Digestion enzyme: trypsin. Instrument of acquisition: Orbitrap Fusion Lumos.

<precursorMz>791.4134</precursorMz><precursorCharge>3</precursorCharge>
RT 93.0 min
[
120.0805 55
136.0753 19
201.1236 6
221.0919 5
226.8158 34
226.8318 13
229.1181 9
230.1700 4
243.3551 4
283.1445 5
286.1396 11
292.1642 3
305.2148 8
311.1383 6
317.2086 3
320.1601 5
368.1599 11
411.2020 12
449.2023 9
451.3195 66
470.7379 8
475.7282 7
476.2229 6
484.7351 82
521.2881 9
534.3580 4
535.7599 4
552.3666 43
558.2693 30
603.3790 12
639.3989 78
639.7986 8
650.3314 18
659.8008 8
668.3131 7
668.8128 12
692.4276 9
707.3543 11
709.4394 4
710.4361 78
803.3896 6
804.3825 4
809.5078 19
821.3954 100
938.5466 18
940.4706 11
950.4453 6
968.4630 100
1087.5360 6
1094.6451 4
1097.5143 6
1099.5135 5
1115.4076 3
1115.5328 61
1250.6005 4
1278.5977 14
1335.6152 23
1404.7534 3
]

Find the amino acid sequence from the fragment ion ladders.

At charge 3+, a precursor m/z of 791.4134 gives a neutral mass of 2371.218 Da.

Reading the y ions from the C-terminus, with water plus a proton (19.018) as the start:
y1 451.3195: +432.3017 = K(+304.21)
y2 552.3666: +101.0471 = T
y3 639.3989: +87.0323 = S
y4 710.4361: +71.0372 = A
y5 809.5078: +99.0717 = V
y6 938.5466: +129.0388 = E
y? 1094.6451: +156.0985 = a mass that would fit R, or G + V
Subtract the last y ion from the whole peptide (MH+): 1277.58 = an unassigned stretch

Take a proton (1.007) as the start and read the b series from the N-terminus:
b2 521.2881: +520.2808 = a mass that would fit C + L/I, or D + T, or E + S, after taking off the terminal +304.21
b3 650.3314: +129.0433 = E
b4 707.3543: +57.0229 = G
b5 821.3954: +114.0411 = N
b6 968.4630: +147.0676 = F
b7 1115.5328: +147.0698 = F
b8 1278.5977: +163.0649 = Y
b9 1335.6152: +57.0175 = G

b 1335.6152 plus y 938.5466 differs from the neutral mass plus two protons by 99.07 = V

From these steps alone: [gap 520.2808]EGNFFYGVEVASTK[+304.2071].

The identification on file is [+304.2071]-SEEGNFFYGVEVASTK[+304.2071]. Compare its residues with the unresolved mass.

520.2808 = [+304.2071]-SE (calculated 520.282)
Total: 2371.219 Da calculated, 2371.218 Da from the precursor.

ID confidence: firm
Matched peaks:
120.08  imm(F)
136.08  imm(Y)
201.12  internal VE-CO
221.09  internal YG
229.12  internal VE
283.14  internal FY-CO
286.14  internal GVE
305.21  cleaved tag
311.14  internal FY
320.16  internal YGV
368.16  internal FYG
449.20  internal YGVE
451.32  y1
521.29  b2
534.36  y2-H2O
552.37  y2
639.40  y3
650.33  b3
692.43  y4-H2O
707.35  b4
710.44  y4
803.39  b5-H2O
809.51  y5
821.40  b5
938.55  y6
940.47  a6
950.45  b6-H2O
968.46  b6
1087.54  a7
1094.65  y8
1097.51  b7-H2O
1115.53  b7
1250.60  a8
1278.60  b8
1335.62  b9